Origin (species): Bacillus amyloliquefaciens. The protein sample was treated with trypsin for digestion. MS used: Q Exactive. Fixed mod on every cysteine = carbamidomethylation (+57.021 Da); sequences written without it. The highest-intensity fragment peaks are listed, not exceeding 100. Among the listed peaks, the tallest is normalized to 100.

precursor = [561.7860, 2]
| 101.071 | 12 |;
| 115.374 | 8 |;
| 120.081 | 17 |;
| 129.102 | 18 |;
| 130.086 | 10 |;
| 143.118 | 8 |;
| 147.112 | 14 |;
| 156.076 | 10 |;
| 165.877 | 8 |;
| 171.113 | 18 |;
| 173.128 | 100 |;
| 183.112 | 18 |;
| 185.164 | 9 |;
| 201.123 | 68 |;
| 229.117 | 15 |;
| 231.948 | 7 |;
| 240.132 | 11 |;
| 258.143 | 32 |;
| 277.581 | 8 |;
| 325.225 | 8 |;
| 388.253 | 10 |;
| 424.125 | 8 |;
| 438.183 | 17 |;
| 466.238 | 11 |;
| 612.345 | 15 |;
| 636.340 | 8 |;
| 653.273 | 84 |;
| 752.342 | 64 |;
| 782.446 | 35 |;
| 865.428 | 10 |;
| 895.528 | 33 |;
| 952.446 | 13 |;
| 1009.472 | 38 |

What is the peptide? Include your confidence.
  IGSLVSQCMK - 99%

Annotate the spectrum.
{"y1": 147.112, "y3": 438.183, "y5": 653.273, "y6": 752.342, "y7": 865.428, "y8": 952.446, "y9": 1009.472, "b2": 171.113, "b3": 258.143, "y1-H2O": 129.102, "y1-NH3": 130.086, "b3-H2O": 240.132, "a2": 143.118, "int. SL-CO": 173.128, "int. SL-H2O": 183.112, "int. SL": 201.123, "immonium Q": 101.071}

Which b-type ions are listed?
b2 and b3.